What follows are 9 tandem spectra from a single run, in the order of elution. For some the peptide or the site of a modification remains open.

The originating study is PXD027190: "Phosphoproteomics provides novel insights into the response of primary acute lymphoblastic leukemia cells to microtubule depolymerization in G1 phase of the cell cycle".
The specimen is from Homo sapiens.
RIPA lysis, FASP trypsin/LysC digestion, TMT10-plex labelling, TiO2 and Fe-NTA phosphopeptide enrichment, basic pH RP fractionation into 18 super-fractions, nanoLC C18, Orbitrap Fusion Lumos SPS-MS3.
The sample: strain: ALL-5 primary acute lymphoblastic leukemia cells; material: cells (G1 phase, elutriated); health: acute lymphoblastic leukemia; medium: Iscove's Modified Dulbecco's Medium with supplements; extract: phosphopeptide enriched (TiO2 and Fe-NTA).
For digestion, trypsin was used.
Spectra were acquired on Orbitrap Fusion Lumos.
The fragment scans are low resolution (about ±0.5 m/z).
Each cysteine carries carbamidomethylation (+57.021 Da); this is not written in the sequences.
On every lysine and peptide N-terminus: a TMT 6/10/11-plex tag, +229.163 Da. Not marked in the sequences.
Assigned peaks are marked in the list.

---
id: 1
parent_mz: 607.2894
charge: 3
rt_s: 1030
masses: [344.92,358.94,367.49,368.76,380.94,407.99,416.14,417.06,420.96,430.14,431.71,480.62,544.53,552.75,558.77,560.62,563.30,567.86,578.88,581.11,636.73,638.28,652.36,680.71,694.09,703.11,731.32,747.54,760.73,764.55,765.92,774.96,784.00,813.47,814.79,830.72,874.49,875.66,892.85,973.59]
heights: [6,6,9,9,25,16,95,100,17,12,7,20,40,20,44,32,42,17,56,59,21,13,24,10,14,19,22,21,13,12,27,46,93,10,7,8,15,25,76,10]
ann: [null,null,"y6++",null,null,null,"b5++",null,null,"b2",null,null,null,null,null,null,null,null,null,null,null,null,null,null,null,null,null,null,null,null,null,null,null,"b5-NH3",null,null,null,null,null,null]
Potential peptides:
- SLREDQQSFTGS(+79.97)R: 0.45
- SLREDQQS(+79.97)FTGSR: 0.25
- SLREDQQSFT(+79.97)GSR: 0.20
Too few site-determining ions to place the modification firmly.

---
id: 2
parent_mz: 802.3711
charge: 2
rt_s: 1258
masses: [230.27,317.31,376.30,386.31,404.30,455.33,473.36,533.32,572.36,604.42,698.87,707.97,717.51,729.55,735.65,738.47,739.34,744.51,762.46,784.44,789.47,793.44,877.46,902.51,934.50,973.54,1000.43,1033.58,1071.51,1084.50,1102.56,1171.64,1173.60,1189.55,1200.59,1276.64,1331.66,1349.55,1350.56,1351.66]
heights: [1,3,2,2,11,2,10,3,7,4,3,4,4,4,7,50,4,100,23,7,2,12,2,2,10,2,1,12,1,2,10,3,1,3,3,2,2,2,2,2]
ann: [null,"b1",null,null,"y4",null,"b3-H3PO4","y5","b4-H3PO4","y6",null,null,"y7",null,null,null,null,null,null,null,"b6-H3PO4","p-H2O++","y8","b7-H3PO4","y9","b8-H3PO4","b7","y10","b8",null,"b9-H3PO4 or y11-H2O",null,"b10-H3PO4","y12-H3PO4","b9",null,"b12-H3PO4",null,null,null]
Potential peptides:
- SS(+79.97)SVGCLAEASAR: 0.80
- SSS(+79.97)VGCLAEASAR: 0.10
- S(+79.97)SSVGCLAEASAR: 0.05
Too few site-determining ions to place the modification firmly.

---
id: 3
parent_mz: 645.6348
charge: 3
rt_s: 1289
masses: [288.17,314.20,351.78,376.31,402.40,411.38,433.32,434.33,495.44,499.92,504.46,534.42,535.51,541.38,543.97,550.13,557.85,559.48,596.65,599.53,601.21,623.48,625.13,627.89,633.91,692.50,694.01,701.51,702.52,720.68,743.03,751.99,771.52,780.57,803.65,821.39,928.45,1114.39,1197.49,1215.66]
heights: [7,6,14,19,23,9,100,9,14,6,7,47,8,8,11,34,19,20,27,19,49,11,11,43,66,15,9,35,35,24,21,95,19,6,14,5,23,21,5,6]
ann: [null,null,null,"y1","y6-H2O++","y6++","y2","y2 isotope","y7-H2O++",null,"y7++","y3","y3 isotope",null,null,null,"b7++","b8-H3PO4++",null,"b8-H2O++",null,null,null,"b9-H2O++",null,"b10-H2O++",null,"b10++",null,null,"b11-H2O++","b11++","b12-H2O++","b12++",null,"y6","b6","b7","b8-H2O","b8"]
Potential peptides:
- NS(+79.97)SSNEWTGETGK: 0.35
- NSS(+79.97)SNEWTGETGK: 0.30
- NSSS(+79.97)NEWTGETGK: 0.30
Too few site-determining ions to place the modification firmly.

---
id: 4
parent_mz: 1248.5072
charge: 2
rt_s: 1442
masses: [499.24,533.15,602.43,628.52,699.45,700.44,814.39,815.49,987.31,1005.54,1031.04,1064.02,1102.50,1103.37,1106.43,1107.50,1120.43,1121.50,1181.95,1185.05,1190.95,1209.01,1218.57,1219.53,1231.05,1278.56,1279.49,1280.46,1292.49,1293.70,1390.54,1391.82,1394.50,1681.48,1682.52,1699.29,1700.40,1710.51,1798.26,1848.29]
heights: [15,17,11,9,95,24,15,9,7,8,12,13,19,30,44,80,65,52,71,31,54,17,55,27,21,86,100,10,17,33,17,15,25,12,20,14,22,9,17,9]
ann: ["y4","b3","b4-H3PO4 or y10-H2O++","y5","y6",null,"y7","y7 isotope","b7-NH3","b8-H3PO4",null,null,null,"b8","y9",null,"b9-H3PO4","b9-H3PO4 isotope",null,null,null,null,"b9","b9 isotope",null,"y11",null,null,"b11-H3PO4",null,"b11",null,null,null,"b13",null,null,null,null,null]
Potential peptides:
- SSES(+79.97)SCGVDGDYEDAELNPR: 0.40
- SSESS(+79.97)CGVDGDYEDAELNPR: 0.35
- SS(+79.97)ESSCGVDGDYEDAELNPR: 0.10
- S(+79.97)SESSCGVDGDYEDAELNPR: 0.05
Too few site-determining ions to place the modification firmly.

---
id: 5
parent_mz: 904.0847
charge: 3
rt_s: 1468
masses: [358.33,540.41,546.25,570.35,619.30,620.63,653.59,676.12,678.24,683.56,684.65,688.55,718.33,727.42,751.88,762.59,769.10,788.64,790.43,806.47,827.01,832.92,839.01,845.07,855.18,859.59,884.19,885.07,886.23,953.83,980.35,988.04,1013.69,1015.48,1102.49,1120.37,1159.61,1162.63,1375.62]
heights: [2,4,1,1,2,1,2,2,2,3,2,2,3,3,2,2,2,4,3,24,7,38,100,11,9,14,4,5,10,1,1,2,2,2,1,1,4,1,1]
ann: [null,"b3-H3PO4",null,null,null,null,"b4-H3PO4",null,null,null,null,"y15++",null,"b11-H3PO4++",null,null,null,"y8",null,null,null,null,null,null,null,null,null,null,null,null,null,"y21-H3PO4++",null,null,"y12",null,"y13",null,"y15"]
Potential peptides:
- QLS(+79.97)LSSSRS(+79.97)SEGSLGGQNSGIGGR: 0.25
- QLS(+79.97)LS(+79.97)SSRSSEGSLGGQNSGIGGR: 0.20
- QLS(+79.97)LSS(+79.97)SRSSEGSLGGQNSGIGGR: 0.20
- QLS(+79.97)LSSS(+79.97)RSSEGSLGGQNSGIGGR: 0.20
Too few site-determining ions to place the modification firmly.

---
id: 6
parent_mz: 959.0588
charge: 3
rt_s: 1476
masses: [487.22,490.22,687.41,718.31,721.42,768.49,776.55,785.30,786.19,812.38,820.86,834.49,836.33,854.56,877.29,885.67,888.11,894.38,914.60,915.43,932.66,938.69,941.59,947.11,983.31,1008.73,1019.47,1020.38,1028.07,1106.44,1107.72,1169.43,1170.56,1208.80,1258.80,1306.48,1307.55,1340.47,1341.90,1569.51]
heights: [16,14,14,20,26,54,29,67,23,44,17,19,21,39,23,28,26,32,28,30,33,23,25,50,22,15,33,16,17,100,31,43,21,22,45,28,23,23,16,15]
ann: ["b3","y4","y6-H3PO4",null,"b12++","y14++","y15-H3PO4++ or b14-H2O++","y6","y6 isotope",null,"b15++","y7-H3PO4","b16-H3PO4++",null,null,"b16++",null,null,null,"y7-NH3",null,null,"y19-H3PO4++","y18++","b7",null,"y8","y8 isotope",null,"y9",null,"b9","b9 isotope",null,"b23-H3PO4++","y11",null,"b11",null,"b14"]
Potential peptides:
- AADS(+79.97)QNSGEGNTGAAESSFS(+79.97)QEVSR: 0.30
- AADS(+79.97)QNSGEGNTGAAESS(+79.97)FSQEVSR: 0.15
- AADSQNS(+79.97)GEGNTGAAESSFS(+79.97)QEVSR: 0.15
- AADS(+79.97)QNSGEGNTGAAESSFSQEVS(+79.97)R: 0.10
Too few site-determining ions to place the modification firmly.

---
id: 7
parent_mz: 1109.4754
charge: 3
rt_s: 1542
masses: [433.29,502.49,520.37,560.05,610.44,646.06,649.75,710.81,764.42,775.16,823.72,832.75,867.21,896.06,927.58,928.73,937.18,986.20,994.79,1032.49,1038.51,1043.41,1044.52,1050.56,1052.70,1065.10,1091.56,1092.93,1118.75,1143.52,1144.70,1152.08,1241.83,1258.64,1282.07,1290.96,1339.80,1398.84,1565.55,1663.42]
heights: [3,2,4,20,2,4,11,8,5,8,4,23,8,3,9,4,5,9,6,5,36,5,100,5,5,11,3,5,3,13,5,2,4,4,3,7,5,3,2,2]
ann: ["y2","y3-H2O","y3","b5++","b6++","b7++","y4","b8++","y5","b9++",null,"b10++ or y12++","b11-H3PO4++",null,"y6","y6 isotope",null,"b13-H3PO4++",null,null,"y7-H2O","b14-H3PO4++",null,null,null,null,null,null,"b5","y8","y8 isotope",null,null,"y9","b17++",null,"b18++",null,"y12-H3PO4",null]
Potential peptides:
- KETWDTAEEDS(+79.97)GT(+79.97)DSEYDESGK: 0.95
Monoisotopic mass: 3325.4045 Da
Precursor error: -0.0 ppm
Intensity explained: 53%
Bond coverage: 12 of 21
Order taken from the database: K1-D5, D10-T13, S15-E16, G21-K22

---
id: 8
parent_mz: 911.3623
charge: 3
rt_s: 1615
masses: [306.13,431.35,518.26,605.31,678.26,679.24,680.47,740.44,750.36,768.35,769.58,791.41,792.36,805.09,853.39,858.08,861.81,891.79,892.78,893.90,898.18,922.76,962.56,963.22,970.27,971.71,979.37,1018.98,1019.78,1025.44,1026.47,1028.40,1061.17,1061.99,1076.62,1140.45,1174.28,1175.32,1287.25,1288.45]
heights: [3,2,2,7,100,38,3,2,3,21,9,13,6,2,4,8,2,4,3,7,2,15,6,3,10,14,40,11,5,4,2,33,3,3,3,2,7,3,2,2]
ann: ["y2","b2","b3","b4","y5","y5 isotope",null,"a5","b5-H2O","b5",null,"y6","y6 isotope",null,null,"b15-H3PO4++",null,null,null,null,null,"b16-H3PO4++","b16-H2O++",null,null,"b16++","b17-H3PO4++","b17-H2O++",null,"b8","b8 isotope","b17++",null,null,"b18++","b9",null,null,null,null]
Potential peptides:
- SNSSYLGSDEM(+15.99)GS(+79.97)GDELPCDMR: 0.90
Monoisotopic mass: 2731.0652 Da
Precursor error: -0.0 ppm
Intensity explained: 81%
Bond coverage: 10 of 21
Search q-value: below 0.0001
Order taken from the database: S1-N2, L6-S8, E10-E16, C19-D20, M21-R22

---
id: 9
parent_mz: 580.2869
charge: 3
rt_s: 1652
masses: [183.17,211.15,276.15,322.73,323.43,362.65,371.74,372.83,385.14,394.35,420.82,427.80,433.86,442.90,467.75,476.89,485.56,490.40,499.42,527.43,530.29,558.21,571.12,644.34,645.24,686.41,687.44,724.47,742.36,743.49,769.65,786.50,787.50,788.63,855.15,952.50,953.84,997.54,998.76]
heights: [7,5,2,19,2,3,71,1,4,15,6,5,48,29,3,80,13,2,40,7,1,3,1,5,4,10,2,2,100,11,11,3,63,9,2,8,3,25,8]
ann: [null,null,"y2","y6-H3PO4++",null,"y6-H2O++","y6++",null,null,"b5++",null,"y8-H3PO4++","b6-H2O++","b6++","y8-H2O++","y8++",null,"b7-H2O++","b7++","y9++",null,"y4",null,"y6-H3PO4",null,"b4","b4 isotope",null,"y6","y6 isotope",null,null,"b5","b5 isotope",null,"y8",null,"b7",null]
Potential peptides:
- IEDVTPIPSDS(+79.97)TR: 0.65
- IEDVTPIPS(+79.97)DSTR: 0.30
- IEDVTPIPSDST(+79.97)R: 0.05
Too few site-determining ions to place the modification firmly.